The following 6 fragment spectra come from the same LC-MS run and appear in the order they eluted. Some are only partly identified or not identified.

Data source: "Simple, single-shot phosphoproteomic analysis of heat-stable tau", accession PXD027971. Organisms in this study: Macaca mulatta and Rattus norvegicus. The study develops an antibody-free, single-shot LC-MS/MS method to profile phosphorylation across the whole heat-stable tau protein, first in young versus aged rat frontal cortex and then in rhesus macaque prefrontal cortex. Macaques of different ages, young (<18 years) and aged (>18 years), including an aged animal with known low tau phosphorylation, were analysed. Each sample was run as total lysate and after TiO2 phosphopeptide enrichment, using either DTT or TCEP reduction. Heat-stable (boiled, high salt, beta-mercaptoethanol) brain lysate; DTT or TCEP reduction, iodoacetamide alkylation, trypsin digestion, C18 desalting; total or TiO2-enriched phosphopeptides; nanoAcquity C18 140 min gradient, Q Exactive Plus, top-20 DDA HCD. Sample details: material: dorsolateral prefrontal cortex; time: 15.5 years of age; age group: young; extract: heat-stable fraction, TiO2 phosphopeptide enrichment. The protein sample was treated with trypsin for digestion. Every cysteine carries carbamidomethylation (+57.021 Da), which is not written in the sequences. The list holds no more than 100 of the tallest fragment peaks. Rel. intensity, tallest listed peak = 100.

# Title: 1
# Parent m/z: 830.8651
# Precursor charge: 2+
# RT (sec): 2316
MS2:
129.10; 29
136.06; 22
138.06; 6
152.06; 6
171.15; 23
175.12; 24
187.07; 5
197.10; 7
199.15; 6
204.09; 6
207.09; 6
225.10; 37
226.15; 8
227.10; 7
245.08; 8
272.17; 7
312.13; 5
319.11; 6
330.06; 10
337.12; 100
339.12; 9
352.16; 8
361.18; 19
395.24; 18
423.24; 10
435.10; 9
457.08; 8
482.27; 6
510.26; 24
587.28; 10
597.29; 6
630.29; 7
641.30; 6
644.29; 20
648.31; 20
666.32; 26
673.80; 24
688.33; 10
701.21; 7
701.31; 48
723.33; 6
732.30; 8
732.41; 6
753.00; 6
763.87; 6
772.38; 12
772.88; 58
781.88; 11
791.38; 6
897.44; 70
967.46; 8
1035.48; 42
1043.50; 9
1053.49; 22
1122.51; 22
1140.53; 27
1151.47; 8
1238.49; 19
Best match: VVSHSSS[Phospho]PVGGPEGER
Est. probability: 0.90
Matched intensity: 42%
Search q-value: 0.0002
Observed mass: 1659.716 Da
Order taken from the database: S3-H4, P8-V9, P12-E13, G14-E15
Annotated peaks:
m/z 175.12: y1+ +R
m/z 361.18: y3+ +GE
m/z 587.28: y5+ +PE
m/z 644.29: y6+ +G
m/z 701.31: y7+ +G
m/z 897.44: y9+ +PV
m/z 1151.47: y11+ +SS[Phospho]
m/z 1238.49: y12+ +S
m/z 199.15: b2+ +VV
m/z 423.24: b4+ +SH
m/z 510.26: b5+ +S
m/z 597.29: b6+ +S
m/z 1053.49: y11-H3PO4+
m/z 1140.53: y12-H3PO4+
m/z 666.32: b7-H3PO4+
m/z 630.29: b14-H3PO4++
m/z 171.15: a2+
m/z 395.24: a4+
m/z 482.27: a5+
m/z 781.88: precursor-H3PO4++
m/z 312.13: int(SHS)

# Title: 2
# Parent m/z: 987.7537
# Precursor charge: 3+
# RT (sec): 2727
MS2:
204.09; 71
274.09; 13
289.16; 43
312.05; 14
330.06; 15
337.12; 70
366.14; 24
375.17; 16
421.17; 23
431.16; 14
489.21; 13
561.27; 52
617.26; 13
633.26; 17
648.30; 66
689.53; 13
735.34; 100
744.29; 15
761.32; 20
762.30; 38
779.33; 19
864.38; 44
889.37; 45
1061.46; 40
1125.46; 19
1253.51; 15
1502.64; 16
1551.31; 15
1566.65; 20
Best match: QSSYGQQPYNNQGQQQNM[Oxidation]ESSGSQGGR
Est. probability: 0.90
Matched intensity: 61%
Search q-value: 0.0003
Observed mass: 2960.239 Da
Order taken from the database: Q1-Q7, P8-Q12, G13-Q15, N17-M18, G22-Q24, G25-R27
Annotated peaks:
m/z 289.16: y3+ +GGR
m/z 561.27: y6+ +GSQ
m/z 648.30: y7+ +S
m/z 735.34: y8+ +S
m/z 864.38: y9+ +E
m/z 1125.46: y11+ +NM[Oxidation]
m/z 1253.51: y12+ +Q
m/z 1566.65: y15+ +GQQ
m/z 779.33: b7+
m/z 1061.46: y11-CH4SO+
m/z 633.26: b6-H2O+
m/z 761.32: b7-H2O+
m/z 762.30: b7-NH3+
m/z 375.17: int(PYN)
m/z 489.21: int(PYNN)
m/z 617.26: int(PYNNQ)

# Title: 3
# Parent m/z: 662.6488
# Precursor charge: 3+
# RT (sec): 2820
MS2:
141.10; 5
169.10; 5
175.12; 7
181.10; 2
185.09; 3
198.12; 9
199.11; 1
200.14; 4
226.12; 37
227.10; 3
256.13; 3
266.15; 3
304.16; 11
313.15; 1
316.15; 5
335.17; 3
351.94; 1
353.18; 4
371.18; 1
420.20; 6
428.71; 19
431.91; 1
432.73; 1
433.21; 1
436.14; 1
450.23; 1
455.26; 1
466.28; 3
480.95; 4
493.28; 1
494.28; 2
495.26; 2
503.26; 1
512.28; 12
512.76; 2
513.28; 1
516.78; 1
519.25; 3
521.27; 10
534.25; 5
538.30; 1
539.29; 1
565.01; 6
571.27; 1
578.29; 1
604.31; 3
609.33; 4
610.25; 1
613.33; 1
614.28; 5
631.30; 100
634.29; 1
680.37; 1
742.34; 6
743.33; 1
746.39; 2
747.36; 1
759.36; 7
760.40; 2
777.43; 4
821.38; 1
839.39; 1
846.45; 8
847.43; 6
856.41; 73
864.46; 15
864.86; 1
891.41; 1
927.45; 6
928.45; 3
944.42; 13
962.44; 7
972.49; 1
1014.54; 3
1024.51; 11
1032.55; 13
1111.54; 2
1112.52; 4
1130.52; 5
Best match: AKTQT[Phospho]PPASPAPQPTEER
Est. probability: 0.85
Alternative assignments: AKT[Phospho]QTPPASPAPQPTEER (prob. 0.15)
Same sequence; the site is what is uncertain.
Matched intensity: 85%
From protein: Src substrate cortactin (CTTN, A0A1D5RDP4)
Observed mass: 1984.925 Da
Order taken from the database: A1-K2, T3-A8
Annotated peaks for the first candidate:
m/z 175.12: y1+ +R
m/z 304.16: y2+ +E
m/z 433.21: y3+ +E
m/z 534.25: y4+ +T
m/z 631.30: y5+ +P
m/z 316.15: y5++
m/z 759.36: y6+ +Q
m/z 856.41: y7+ +P
m/z 428.71: y7++
m/z 927.45: y8+ +A
m/z 1024.51: y9+ +P
m/z 512.76: y9++
m/z 1111.54: y10+ +S
m/z 200.14: b2+ +AK
m/z 962.44: b9+
m/z 1130.52: b11+ +PA
m/z 614.28: y5-NH3+
m/z 742.34: y6-NH3+
m/z 371.18: y6-H2O++
m/z 839.39: y7-NH3+
m/z 420.20: y7-NH3++
m/z 512.28: b5-H3PO4+
m/z 609.33: b6-H3PO4+
m/z 777.43: b8-H3PO4+
m/z 864.46: b9-H3PO4+
m/z 944.42: b9-H2O+
m/z 432.73: b9-H3PO4++
m/z 1032.55: b11-H3PO4+
m/z 1112.52: b11-H2O+
m/z 516.78: b11-H3PO4++
m/z 141.10: int(PA-CO)
m/z 169.10: int(PA)
m/z 181.10: int(PT-H2O)
m/z 185.09: int(SP)
m/z 198.12: int(PQ-CO)
m/z 199.11: int(PT)
m/z 226.12: int(PQ)
m/z 256.13: int(PAS)
m/z 266.15: int(PPA)
m/z 353.18: int(PPAS)
m/z 450.23: int(PPASP)
m/z 521.27: int(PPASPA)

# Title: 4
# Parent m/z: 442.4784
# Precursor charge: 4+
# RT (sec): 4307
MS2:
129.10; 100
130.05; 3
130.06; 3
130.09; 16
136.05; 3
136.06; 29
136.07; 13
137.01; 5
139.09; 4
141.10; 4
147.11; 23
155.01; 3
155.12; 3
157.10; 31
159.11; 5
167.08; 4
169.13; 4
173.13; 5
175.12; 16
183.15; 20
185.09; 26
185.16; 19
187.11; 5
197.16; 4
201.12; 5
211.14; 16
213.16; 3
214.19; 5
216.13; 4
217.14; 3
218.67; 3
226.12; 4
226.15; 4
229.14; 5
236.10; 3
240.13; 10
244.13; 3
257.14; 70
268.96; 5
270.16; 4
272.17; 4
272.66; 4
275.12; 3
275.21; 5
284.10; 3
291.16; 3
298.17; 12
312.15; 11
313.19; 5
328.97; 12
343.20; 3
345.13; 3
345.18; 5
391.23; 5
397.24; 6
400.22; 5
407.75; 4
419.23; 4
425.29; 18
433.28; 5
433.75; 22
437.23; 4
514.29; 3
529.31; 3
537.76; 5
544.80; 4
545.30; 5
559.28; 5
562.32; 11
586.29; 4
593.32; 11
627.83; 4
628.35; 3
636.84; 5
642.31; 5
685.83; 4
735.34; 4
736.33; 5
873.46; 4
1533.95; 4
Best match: SPLVSPSKS[Phospho]LEEGTKK
Est. probability: 0.90
Alternative assignments: SPLVSPS[Phospho]KSLEEGTKK (prob. 0.10)
Same sequence; the site is what is uncertain.
Matched intensity: 40%
From protein: Adducin 2 (ADD2, F7CGX1)
Observed mass: 1765.884 Da
Order taken from the database: S1-P2, P6-E11, G13-T14
Annotated peaks for the first candidate:
m/z 147.11: y1+ +K
m/z 275.21: y2+ +K
m/z 433.28: y4+ +GT
m/z 217.14: y4++
m/z 562.32: y5+ +E
m/z 642.31: y11++
m/z 685.83: y12++ +S
m/z 185.09: b2+ +SP
m/z 298.17: b3+ +L
m/z 397.24: b4+ +V
m/z 129.10: y1-H2O+
m/z 130.09: y1-NH3+
m/z 272.66: y5-H2O++
m/z 873.46: y8-H3PO4+
m/z 544.80: y10-H3PO4++
m/z 593.32: y11-H3PO4++
m/z 636.84: y12-H3PO4++
m/z 167.08: b2-H2O+
m/z 157.10: a2+
m/z 313.19: int(PSK)
m/z 545.30: y10-H3PO4++ 13C

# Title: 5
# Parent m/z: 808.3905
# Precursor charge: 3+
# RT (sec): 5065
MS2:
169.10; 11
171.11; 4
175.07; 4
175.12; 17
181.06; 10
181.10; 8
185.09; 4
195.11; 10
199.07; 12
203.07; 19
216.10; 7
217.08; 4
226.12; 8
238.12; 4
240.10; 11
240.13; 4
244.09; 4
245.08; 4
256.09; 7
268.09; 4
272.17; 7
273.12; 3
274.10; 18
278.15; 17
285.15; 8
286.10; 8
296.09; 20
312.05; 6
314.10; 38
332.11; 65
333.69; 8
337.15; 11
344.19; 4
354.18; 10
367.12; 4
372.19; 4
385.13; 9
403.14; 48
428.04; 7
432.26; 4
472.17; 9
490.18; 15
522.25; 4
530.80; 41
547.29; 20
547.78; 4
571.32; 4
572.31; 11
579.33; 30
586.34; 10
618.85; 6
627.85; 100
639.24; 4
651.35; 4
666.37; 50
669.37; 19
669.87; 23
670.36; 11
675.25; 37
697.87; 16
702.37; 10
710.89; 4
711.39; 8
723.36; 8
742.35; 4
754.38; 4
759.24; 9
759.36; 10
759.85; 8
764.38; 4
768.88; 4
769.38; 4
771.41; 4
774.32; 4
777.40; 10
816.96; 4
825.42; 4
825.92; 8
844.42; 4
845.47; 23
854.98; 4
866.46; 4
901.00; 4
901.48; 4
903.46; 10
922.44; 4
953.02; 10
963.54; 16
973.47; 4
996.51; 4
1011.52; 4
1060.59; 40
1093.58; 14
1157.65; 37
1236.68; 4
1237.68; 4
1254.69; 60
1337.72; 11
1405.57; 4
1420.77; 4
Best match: [Acetyl]-SSDASQGVITT[Phospho]PPPPSIPHKER
Est. probability: 0.98
Matched intensity: 66%
Observed mass: 2422.150 Da
Order taken from the database: S1-S2, T10-T11, P15-I17, P18-H19, K20-E21
Annotated peaks:
m/z 175.12: y1+ +R
m/z 432.26: y3+ +KE
m/z 666.37: y5+ +PH
m/z 333.69: y5++
m/z 963.54: y8+ +PSI
m/z 1060.59: y9+ +P
m/z 530.80: y9++
m/z 1157.65: y10+ +P
m/z 579.33: y10++
m/z 1254.69: y11+ +P
m/z 627.85: y11++
m/z 768.88: y13++ +TT[Phospho]
m/z 825.42: y14++ +I
m/z 903.46: y16++ +GV
m/z 217.08: b2+ +[Acetyl]-SS
m/z 332.11: b3+ +D
m/z 403.14: b4+ +A
m/z 490.18: b5+ +S
m/z 675.25: b7+ +QG
m/z 774.32: b8+ +V
m/z 1236.68: y11-H2O+
m/z 1237.68: y11-NH3+
m/z 618.85: y11-H2O++
m/z 1337.72: y12-H3PO4+
m/z 669.37: y12-H3PO4++
m/z 866.46: y15-NH3++
m/z 199.07: b2-H2O+
m/z 314.10: b3-H2O+
m/z 385.13: b4-H2O+
m/z 472.17: b5-H2O+
m/z 1011.52: b20-H3PO4++
m/z 175.07: int(SD-CO)
m/z 185.09: int(PS)
m/z 195.11: int(PP)
m/z 203.07: int(SD)
m/z 216.10: int(SQ)
m/z 256.09: int(SDA-H2O)
m/z 273.12: int(SQG)
m/z 274.10: int(SDA)
m/z 285.15: int(QGV)
m/z 372.19: int(SQGV)
m/z 669.87: y12-H3PO4++ 13C
m/z 769.38: y13++ 13C

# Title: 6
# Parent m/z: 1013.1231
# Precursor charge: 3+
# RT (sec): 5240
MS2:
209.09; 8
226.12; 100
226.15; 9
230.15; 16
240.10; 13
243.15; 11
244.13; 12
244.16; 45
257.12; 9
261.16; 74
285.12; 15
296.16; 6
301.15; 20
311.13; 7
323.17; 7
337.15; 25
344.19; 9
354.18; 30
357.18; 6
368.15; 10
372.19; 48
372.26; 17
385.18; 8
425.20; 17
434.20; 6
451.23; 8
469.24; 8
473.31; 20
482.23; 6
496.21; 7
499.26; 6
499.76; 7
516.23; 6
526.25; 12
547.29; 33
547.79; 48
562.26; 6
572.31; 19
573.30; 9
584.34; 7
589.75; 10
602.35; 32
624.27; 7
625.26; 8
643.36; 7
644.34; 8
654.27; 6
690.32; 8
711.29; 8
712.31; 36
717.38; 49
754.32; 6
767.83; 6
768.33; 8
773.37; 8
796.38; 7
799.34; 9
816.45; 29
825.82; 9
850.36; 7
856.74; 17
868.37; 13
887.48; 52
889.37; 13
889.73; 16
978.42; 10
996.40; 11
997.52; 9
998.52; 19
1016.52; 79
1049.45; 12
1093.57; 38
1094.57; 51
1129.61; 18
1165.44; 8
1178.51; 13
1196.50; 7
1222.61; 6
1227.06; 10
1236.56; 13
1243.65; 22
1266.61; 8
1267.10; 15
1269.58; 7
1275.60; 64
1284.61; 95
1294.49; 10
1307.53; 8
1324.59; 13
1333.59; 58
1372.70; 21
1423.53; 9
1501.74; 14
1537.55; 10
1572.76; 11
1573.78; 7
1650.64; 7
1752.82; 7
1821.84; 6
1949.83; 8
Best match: ATAQPPTETGESS[Phospho]QAEENIEAVDETKPK
Est. probability: 0.35
Alternative assignments: ATAQPPTETGES[Phospho]SQAEENIEAVDETKPK (prob. 0.35); ATAQPPTET[Phospho]GESSQAEENIEAVDETKPK (prob. 0.20); ATAQPPT[Phospho]ETGESSQAEENIEAVDETKPK (prob. 0.05)
Same sequence; the site is what is uncertain.
Observed mass: 3036.347 Da
Annotated peaks for the first candidate:
m/z 244.16: y2+ +PK
m/z 372.26: y3+ +K
m/z 473.31: y4+ +T
m/z 602.35: y5+ +E
m/z 717.38: y6+ +D
m/z 816.45: y7+ +V
m/z 887.48: y8+ +A
m/z 1016.52: y9+ +E
m/z 1129.61: y10+ +I
m/z 1243.65: y11+ +N
m/z 1372.70: y12+ +E
m/z 1501.74: y13+ +E
m/z 1572.76: y14+ +A
m/z 1333.59: y24++
m/z 244.13: b3+ +ATA
m/z 372.19: b4+ +Q
m/z 469.24: b5+ +P
m/z 796.38: b8+ +PTE
m/z 584.34: y5-H2O+
m/z 998.52: y9-H2O+
m/z 499.76: y9-H2O++
m/z 1284.61: y24-H3PO4++
m/z 1324.59: y24-H2O++
m/z 226.12: b3-H2O+
m/z 354.18: b4-H2O+
m/z 451.23: b5-H2O+
m/z 344.19: a4+
m/z 230.15: int(TK)
m/z 296.16: int(PPT)
m/z 301.15: int(TAQ)
m/z 323.17: int(QPP)
m/z 357.18: int(ENI)
m/z 425.20: int(PPTE)
m/z 526.25: int(PPTET)